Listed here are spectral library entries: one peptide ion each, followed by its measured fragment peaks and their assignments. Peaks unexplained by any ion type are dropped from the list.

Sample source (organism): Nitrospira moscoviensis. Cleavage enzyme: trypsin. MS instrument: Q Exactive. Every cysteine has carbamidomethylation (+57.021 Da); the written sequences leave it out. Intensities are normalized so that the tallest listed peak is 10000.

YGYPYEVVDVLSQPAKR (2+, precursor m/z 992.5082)
175.118 | 2703 <y1>; 221.091 | 1343 <b2>; 233.127 | 7280 <int YP-CO>
261.122 | 5151 <int YP>; 293.111 | 1125 <int YE>; 318.142 | 1076 <int GYP>
390.165 | 9873 <int PYE>; 471.300 | 4458 <y4>; 481.210 | 1331 <b4>
489.233 | 5571 <int PYEV>; 588.302 | 1365 <int PYEVV>; 599.363 | 2048 <y5>
686.390 | 4575 <y6>; 703.326 | 2212 <int PYEVVD>; 745.319 | 1400 <a6>
773.311 | 900 <b6>; 799.479 | 4324 <y7>; 800.925 | 1243 <y14++>
898.540 | 5757 <y8>; 1013.571 | 8511 <y9>; 1112.630 | 10000 <y10>
1211.700 | 6602 <y11>; 1340.741 | 3313 <y12>; 1503.813 | 1523 <y13>
1600.856 | 2510 <y14>
Confidence: almost certain, 99%

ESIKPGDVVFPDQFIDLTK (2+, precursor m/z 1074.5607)
199.070 | 5267 <b2-H2O>; 217.080 | 6901 <b2>; 248.159 | 6098 <y2>
270.107 | 3701 <int PGD>; 312.154 | 6104 <b3-H2O>; 341.143 | 3441 <int PDQ>
361.243 | 3438 <y3>; 369.177 | 4388 <int PGDV>; 376.187 | 2157 <int FID>
468.245 | 3157 <int PGDVV>; 476.267 | 3570 <y4>; 488.213 | 3234 <int FPDQ>
555.303 | 1528 <b5>; 615.312 | 2067 <int PGDVVF>; 716.322 | 5235 <int PDQFID>
736.424 | 3582 <y6>; 864.482 | 1775 <y7>; 1072.565 | 2611 <b10>
1076.552 | 8011 <y9>; 1223.619 | 4407 <y10>; 1322.703 | 2260 <y11>
1690.859 | 10000 <y15>
Confidence: almost certain, 99%

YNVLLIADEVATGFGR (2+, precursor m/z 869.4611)
120.080 | 1220 <imm F>; 136.075 | 3826 <imm Y>; 171.112 | 281 <int VA>
175.118 | 1624 <y1>; 185.164 | 505 <int VL-CO>; 186.122 | 440 <int NV-CO>
199.179 | 556 <int LL-CO>; 213.158 | 743 <int VL>; 214.117 | 717 <int NV>
227.173 | 825 <int LL>; 232.139 | 630 <y2>; 250.118 | 506 <a2>
261.086 | 1011 <b2-NH3>; 278.112 | 10000 <b2>; 326.243 | 410 <int VLL>
327.201 | 1387 <int NVL>; 349.187 | 352 <a3>; 360.155 | 276 <b3-NH3>
377.180 | 4819 <b3>; 436.226 | 808 <y4>; 440.285 | 881 <int NVLL>
462.270 | 578 <a4>; 473.234 | 629 <b4-NH3>; 490.264 | 1195 <b4>
520.252 | 241 <y5-NH3>; 537.276 | 873 <y5>; 575.354 | 378 <a5>
586.321 | 661 <b5-NH3>; 591.285 | 314 <y6-NH3>; 603.349 | 601 <b5>
608.313 | 1366 <y6>; 707.380 | 1282 <y7>; 818.408 | 267 <y8-H2O>
836.422 | 2416 <y8>; 951.447 | 2542 <y9>; 1022.484 | 5723 <y10>
1117.550 | 249 <y11-H2O>; 1135.567 | 5205 <y11>; 1248.652 | 3374 <y12>
1361.736 | 1689 <y13>; 1460.806 | 512 <y14>
Confidence: almost certain, 99%

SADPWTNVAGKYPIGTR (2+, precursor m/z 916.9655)
131.081 | 1122 <a2>; 158.091 | 411 <y1-NH3>; 159.076 | 446 <b2>
159.091 | 1144 <imm W>; 175.118 | 2299 <y1>; 186.122 | 416 <int GK>
213.087 | 461 <int DP>; 216.097 | 1328 <int TN>; 256.144 | 3562 <int PW-CO>
274.103 | 1294 <b3>; 284.137 | 3342 <int PW>; 333.187 | 1459 <y3>
367.176 | 1440 <int PWT-H2O>; 371.159 | 1289 <b4>; 385.186 | 1494 <int PWT>
499.225 | 838 <int PWTN>; 543.323 | 5688 <y5>; 598.300 | 1515 <int PWTNV>
638.852 | 1001 <y12++>; 639.351 | 1163 <y12++ isotope>; 640.272 | 529 <b6-H2O>
658.280 | 1031 <b6>; 706.382 | 3882 <y6>; 771.413 | 943 <y14-H2O++>
780.418 | 4575 <y14++>; 834.482 | 903 <y7>; 891.500 | 5688 <y8>
962.535 | 10000 <y9>; 1061.605 | 3384 <y10>; 1175.650 | 4578 <y11>
1276.697 | 5024 <y12>; 1462.769 | 1195 <y13>; 1559.835 | 483 <y14>
Confidence: almost certain, 99%